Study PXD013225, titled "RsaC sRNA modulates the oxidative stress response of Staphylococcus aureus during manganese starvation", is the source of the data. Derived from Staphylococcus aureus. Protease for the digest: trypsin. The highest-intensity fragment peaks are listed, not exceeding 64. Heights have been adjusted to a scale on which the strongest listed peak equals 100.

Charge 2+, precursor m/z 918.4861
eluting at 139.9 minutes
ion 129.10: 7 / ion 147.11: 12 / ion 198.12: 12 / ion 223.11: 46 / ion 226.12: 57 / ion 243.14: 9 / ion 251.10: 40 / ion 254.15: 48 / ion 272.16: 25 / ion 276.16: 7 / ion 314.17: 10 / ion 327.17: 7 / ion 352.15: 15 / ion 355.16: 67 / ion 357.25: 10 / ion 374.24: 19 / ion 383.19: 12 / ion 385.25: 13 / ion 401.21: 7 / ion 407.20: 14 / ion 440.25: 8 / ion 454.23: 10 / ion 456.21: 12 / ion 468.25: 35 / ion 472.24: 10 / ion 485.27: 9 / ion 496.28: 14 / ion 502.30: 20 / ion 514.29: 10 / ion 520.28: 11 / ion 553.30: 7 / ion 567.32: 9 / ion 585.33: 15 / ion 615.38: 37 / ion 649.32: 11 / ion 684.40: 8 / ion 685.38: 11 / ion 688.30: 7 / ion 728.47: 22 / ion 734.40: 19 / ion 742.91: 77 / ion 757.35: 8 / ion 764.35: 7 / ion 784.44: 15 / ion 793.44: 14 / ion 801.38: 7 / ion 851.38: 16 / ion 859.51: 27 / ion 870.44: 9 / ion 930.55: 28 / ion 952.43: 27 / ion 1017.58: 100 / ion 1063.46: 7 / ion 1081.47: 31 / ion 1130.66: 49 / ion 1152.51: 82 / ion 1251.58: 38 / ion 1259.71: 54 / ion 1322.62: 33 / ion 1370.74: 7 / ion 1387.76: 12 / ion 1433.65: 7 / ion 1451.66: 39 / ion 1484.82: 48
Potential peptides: {"SYTPQEISAMILQNLK": "very high, 99%"}
Elemental formula: C81H134N20O26S; Intensity explained: 62%; Source protein: Chaperone protein DnaK (dnaK, P45554); Residues whose order the peaks leave open: S1-Y2, N14-L15
Peak assignments: 1017.58 is y9, 742.91 is y13++, 355.16 is PQE internal, 226.12 is PQ internal, 1259.71 is y11, 1130.66 is y10, 1484.82 is y13, 223.11 is a2, 251.10 is b2, 615.38 is y5, 468.25 is PQEI internal, 930.55 is y8, 859.51 is y7, 728.47 is y6, 502.30 is y4, 374.24 is y3, 734.40 is y13-NH3++, 352.15 is b3, 784.44 is y14-H2O++, 793.44 is y14++, 456.21 is TPQE internal, 1387.76 is y12, 147.11 is y1, 198.12 is PQ-CO internal, 685.38 is y12-H2O++, 485.27 is y4-NH3, 243.14 is EI internal, 129.10 is y1-H2O, 688.30 is b6-H2O, 401.21 is EISA internal, 327.17 is TPQ internal, 1370.74 is y12-NH3, 801.38 is b7-H2O
Apparently also in the isolation window: ASLIEAVAETSDELMEK (2+, m/z 918.45): 272.16 is b3, 276.16 is y2, 385.25 is b4, 407.20 is y3, 514.29 is b5, 520.28 is y4, 585.33 is b6, 649.32 is y5, 684.40 is b7, 764.35 is y6, 851.38 is y7, 952.43 is y8, 1081.47 is y9, 1152.51 is y10, 1251.58 is y11, 1322.62 is y12, 1451.66 is y13